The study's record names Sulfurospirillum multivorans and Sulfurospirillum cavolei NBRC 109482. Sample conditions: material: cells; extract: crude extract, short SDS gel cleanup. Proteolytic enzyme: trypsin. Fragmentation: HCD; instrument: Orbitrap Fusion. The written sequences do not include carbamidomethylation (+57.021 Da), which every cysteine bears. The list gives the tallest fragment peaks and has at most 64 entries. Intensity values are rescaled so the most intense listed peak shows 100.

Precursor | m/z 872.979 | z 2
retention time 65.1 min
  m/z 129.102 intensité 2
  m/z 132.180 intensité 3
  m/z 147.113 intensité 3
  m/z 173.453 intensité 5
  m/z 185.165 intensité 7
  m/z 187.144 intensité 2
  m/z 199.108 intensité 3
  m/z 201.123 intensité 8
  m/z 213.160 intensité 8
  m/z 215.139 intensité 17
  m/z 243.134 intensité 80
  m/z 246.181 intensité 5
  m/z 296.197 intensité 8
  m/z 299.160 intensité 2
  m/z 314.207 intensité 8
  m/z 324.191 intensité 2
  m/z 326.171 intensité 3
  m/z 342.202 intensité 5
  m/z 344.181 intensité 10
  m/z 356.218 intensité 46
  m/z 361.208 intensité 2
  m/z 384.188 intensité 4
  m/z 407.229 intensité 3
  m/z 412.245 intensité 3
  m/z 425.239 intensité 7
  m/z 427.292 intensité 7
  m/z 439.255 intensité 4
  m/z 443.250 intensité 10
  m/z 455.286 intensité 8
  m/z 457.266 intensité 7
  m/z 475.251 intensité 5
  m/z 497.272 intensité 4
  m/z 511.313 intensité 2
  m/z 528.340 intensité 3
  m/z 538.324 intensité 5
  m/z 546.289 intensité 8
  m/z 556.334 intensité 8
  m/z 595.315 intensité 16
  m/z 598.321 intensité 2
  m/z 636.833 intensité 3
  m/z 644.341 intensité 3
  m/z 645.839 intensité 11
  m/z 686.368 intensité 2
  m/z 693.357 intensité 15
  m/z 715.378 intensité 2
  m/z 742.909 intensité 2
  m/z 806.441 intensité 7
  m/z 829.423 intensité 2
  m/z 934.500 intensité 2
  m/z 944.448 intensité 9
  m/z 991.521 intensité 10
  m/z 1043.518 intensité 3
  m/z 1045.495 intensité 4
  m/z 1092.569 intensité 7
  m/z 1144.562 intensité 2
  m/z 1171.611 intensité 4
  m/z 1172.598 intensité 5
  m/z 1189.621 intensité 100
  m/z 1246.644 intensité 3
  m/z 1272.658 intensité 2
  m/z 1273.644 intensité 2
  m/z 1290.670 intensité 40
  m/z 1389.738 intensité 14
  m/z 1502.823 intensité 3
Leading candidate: LEIVTPTGQIFANDVK
Assignment confidence: 99%
Lower-ranked matches: none
Modifications: none
Chemical formula: C79H129N19O25
Calculated monoisotopic mass: 1743.9407 Da
Precursor neutral mass: 1743.943 Da
Residues whose order the peaks leave open: L1-E2
Assigned peaks:
129.102	y1-H2O
147.113	y1
185.165	internal IV-CO
199.108	internal TP
201.123	internal VT
213.160	internal IV
215.139	a2
243.134	b2
246.181	y2
296.197	internal IVT-H2O
314.207	internal IVT
324.191	internal EIV-H2O
342.202	internal EIV
344.181	y3-NH3
356.218	b3
361.208	y3
384.188	internal PTGQ
427.292	a4
443.250	internal EIVT
455.286	b4
475.251	y4
497.272	internal PTGQI
528.340	a5
538.324	b5-H2O
546.289	y5
556.334	b5
595.315	y11^2
636.833	y12-H2O^2
644.341	internal PTGQIF
645.839	y12^2
686.368	y13-H2O^2
693.357	y6
742.909	y14-H2O^2
806.441	y7
934.500	y8
991.521	y9
1092.569	y10
1171.611	y11-H2O
1172.598	y11-NH3
1189.621	y11
1272.658	y12-H2O
1273.644	y12-NH3
1290.670	y12
1389.738	y13
1502.823	y14